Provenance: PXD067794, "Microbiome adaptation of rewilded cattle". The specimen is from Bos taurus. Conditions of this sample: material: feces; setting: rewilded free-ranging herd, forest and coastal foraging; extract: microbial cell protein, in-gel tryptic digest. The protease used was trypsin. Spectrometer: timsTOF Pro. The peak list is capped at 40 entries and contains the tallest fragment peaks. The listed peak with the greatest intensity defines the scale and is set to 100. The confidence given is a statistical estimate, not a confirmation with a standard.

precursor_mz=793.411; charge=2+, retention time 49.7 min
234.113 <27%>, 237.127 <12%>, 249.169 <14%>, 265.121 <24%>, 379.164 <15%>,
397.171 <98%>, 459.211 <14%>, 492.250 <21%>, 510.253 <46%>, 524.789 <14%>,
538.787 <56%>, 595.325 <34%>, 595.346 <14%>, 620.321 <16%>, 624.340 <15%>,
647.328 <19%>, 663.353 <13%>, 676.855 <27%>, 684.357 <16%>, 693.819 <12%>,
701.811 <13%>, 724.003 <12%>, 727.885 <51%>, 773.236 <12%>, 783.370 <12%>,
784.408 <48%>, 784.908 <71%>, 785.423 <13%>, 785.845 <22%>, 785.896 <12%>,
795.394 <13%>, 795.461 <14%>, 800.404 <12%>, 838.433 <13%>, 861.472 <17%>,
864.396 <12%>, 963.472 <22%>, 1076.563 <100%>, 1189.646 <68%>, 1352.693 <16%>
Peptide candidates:
1. LYNTKDDLLLYTN, medium, 75%
Annotation:
234.113 <27%> = y2+, 237.127 <12%> = ?, 249.169 <14%> = ?, 265.121 <24%> = ?, 379.164 <15%> = y3-H2O+,
397.171 <98%> = y3+, 459.211 <14%> = ?, 492.250 <21%> = b4+, 510.253 <46%> = y4+, 524.789 <14%> = ?,
538.787 <56%> = b9++, 595.325 <34%> = b10++, 595.346 <14%> = ?, 620.321 <16%> = ?, 624.340 <15%> = ?,
647.328 <19%> = ?, 663.353 <13%> = ?, 676.855 <27%> = b11++, 684.357 <16%> = ?, 693.819 <12%> = ?,
701.811 <13%> = ?, 724.003 <12%> = ?, 727.885 <51%> = ?, 773.236 <12%> = ?, 783.370 <12%> = ?,
784.408 <48%> = parent-H2O++, 784.908 <71%> = parent-NH3++, 785.423 <13%> = ?, 785.845 <22%> = ?, 785.896 <12%> = ?,
795.394 <13%> = ?, 795.461 <14%> = ?, 800.404 <12%> = ?, 838.433 <13%> = ?, 861.472 <17%> = ?,
864.396 <12%> = ?, 963.472 <22%> = b8+, 1076.563 <100%> = b9+, 1189.646 <68%> = b10+, 1352.693 <16%> = b11+